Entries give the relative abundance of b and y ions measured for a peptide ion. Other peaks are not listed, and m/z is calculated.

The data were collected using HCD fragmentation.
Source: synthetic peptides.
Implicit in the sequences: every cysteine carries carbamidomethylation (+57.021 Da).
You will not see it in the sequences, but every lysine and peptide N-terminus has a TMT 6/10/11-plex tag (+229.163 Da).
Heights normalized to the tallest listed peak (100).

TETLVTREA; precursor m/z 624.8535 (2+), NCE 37
219.098 6 y2+
331.218 31 b1+
375.199 10 y3+
460.260 37 b2+
476.246 14 y4+
515.808 67 b7++
561.308 54 b3+
575.315 13 y5+
580.330 34 b8++
674.392 100 b4+
688.399 11 y6+
773.461 62 b5+
789.446 32 y7+
874.508 15 b6+
918.489 18 y8+

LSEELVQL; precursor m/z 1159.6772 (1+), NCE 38
260.160 1 y2+
343.254 25 b1+
430.286 16 b2+
559.329 31 b3+
688.371 100 b4+
801.456 49 b5+
900.524 16 b6+
1028.583 5 b7+

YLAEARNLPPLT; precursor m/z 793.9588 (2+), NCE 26
427.255 100 y4+
580.835 33 b8++
629.361 33 b9++
706.397 33 b4+
734.430 100 b11++
1160.662 33 b8+

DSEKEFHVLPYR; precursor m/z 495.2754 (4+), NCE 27
175.119 5 y1+
218.121 3 y3++
274.663 1 y4++
345.197 2 b1+
392.727 11 y6++
435.235 66 y3+
444.571 100 b7+++
459.768 6 b4++
466.261 22 y7++
473.277 3 y9+++
477.594 44 b8+++
515.289 17 b9+++
524.290 51 b5++
545.302 2 y11+++
548.319 28 y4+
597.824 40 b6++
647.388 15 y5+
666.353 16 b7++
715.888 1 b8++
772.430 1 b9++
784.446 1 y6+

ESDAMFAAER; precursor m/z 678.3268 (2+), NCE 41
175.119 100 y1+
304.162 6 y2+
359.213 21 b1+
375.199 9 y3+
446.245 16 b2+
561.272 77 b3+
593.304 10 y5+
632.309 80 b4+
724.345 8 y6+
763.349 100 b5+
795.382 64 y7+
910.409 38 y8+
981.455 17 b7+
997.441 19 y9+
1052.492 4 b8+

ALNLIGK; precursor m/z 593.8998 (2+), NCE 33
301.207 88 b1+
376.276 22 y1+
414.291 50 b2+
433.297 100 y2+
528.334 67 b3+
546.381 69 y3+
641.418 63 b4+
659.465 33 y4+
754.502 43 b5+
773.508 43 y5+
811.524 12 b6+
886.592 31 y6+